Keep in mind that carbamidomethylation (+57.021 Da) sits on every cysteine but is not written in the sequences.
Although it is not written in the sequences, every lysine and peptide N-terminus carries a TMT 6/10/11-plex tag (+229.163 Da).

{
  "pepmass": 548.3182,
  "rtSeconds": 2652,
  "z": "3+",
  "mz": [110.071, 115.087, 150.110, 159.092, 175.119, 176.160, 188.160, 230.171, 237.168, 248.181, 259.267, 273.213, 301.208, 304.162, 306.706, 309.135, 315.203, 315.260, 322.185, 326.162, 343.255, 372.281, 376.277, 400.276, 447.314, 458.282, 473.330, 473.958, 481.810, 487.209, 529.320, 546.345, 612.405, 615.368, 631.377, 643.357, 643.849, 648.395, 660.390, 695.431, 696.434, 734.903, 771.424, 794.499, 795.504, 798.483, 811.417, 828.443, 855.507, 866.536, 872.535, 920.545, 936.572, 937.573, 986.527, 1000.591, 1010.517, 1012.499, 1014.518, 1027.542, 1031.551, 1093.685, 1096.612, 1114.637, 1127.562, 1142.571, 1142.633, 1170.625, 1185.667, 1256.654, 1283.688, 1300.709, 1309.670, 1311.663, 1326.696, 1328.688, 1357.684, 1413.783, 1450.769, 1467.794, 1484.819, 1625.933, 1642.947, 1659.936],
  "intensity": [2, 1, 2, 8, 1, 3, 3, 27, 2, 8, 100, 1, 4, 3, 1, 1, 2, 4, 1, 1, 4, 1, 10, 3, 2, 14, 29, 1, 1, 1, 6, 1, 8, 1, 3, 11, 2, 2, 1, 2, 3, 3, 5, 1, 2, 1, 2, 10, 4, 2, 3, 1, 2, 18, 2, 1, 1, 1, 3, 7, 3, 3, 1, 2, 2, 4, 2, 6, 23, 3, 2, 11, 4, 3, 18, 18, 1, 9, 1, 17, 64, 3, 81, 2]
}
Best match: LDANQGWRPK (secure, 99%)
Mods: only the fixed ones
Chemical formula: C68[13C]8H121N19[15N]2O19
Theoretical neutral mass: 1641.9357 Da
Precursor error: -1.8 ppm
Intensity explained: 44%
Cleavages seen: 9 of 9
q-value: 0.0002
Source protein: L-Ala-D/L-Glu epimerase (ykfB, O34508)
Position in protein: 190-199
Protein's organism: Bacillus subtilis
Order not shown by the fragments: none
Ions assigned: [(376.28, "y1"), (473.33, "y2"), (237.17, "y2++"), (872.54, "y5"), (1000.59, "y6"), (1114.64, "y7"), (1185.67, "y8"), (1300.71, "y9"), (343.26, "b1"), (458.28, "b2"), (529.32, "b3"), (643.36, "b4"), (771.42, "b5"), (828.44, "b6"), (1014.52, "b7"), (1170.63, "b8"), (612.41, "y3-NH3"), (306.71, "y3-NH3++"), (798.48, "y4-NH3"), (855.51, "y5-NH3"), (811.42, "b6-NH3"), (315.26, "a1"), (615.37, "a4"), (986.53, "a7"), (1142.63, "a8"), (1642.95, "p"), (159.09, "immonium W"), (230.17, "intact tag")]

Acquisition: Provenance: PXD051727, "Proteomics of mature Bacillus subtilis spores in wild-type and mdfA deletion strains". Sample origin: Bacillus subtilis PY79. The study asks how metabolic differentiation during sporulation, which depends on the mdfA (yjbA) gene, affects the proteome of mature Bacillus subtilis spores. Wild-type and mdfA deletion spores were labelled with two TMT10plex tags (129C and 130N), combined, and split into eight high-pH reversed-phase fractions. Experimental condition: strain: PY79; material: mature spores; extract: high pH reversed-phase peptide fraction; fraction: 7. The digest was prepared with trypsin. Spectrometer: Orbitrap Fusion.